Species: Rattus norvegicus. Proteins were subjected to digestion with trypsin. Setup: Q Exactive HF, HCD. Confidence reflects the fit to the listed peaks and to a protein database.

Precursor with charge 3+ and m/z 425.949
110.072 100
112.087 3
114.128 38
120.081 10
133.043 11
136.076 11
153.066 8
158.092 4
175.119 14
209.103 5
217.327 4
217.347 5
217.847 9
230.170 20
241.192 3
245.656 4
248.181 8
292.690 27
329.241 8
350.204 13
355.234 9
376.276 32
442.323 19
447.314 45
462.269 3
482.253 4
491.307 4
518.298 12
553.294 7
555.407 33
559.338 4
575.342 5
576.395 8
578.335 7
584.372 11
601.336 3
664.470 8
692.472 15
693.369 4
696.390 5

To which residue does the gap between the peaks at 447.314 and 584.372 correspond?
The observed gap, 137.058, agrees with the residue mass of histidine (H), 137.059.

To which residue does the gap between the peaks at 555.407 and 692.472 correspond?
Between the peaks lies a gap of 137.065, matching histidine (H), for which the residue mass is 137.059.

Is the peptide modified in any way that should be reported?
Reportable modification: yes; a TMT 6/10/11-plex tag on the N-terminus and a TMT 6/10/11-plex tag on K7.

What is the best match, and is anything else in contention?
1. [+229.1629]-VLLHHAK[+229.1629], probability 99%

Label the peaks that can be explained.
376.276 = y1, 447.314 = y2, 584.372 = y3, 292.690 = y3++, 329.241 = b1, 442.323 = b2, 555.407 = b3, 692.472 = b4, 664.470 = a4, 209.103 = int. HA, 110.072 = imm H, 230.170 = cleaved tag

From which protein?
Patatin-like phospholipase domain containing 6 (Pnpla6, M0R715), residues 513 to 519.

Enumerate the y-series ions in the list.
y1, y2 and y3.

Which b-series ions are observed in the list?
b1, b2, b3 and b4.